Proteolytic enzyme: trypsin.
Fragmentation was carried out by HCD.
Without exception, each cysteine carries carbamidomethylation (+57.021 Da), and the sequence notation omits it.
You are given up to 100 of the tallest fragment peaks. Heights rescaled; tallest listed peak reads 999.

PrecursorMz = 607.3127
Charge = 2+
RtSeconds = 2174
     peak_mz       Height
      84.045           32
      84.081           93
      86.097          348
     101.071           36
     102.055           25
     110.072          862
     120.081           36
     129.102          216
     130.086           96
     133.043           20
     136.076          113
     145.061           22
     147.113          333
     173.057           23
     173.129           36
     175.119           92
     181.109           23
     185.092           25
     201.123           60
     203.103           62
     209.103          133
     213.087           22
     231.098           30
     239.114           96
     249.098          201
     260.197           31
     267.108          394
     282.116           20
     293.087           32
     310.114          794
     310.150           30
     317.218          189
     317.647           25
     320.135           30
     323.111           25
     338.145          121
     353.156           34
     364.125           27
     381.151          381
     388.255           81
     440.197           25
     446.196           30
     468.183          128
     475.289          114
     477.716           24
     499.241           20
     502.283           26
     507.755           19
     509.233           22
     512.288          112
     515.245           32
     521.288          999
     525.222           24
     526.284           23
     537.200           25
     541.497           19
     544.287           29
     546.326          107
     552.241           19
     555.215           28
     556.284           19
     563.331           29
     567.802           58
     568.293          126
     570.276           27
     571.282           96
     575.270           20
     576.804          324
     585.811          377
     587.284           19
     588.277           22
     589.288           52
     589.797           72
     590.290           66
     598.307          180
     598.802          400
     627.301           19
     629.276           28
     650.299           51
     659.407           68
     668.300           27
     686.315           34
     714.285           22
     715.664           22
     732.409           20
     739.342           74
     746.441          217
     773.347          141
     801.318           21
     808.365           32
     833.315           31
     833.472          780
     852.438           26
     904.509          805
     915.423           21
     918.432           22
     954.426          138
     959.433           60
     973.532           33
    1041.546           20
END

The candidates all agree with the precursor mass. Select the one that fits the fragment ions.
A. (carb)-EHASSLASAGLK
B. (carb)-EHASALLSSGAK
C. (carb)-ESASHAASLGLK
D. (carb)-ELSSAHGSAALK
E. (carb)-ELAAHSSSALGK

A

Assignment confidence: confident, 99%
Fragment matches: 521.288 y11^2, 110.072 H immonium, 904.509 y10, 310.114 b2, 833.472 y9, 598.802 precursor-NH3^2, 381.151 b3, 86.097 L/I immonium, 147.113 y1, 746.441 y8, 129.102 y1-H2O, 317.218 y3, 598.307 precursor-H2O^2, 954.426 b10, 209.103 HA internal, 468.183 b4, 475.289 y5, 512.288 y11-H2O^2, 546.326 y6, 130.086 y1-NH3, 84.081 K-NH3 immonium, 388.255 y4, 739.342 b7, 659.407 y7, 201.123 SL internal, 173.129 SL-CO internal, 353.156 a3, 808.365 b8-H2O, 84.045 E-H2O immonium, 260.197 y2, 555.215 b5, 668.300 b6, 537.200 b5-H2O, 440.197 b9-H2O^2, 102.055 E immonium, 477.716 b10^2, 181.109 HA-CO internal, 173.057 b1, 145.061 a1, 282.116 a2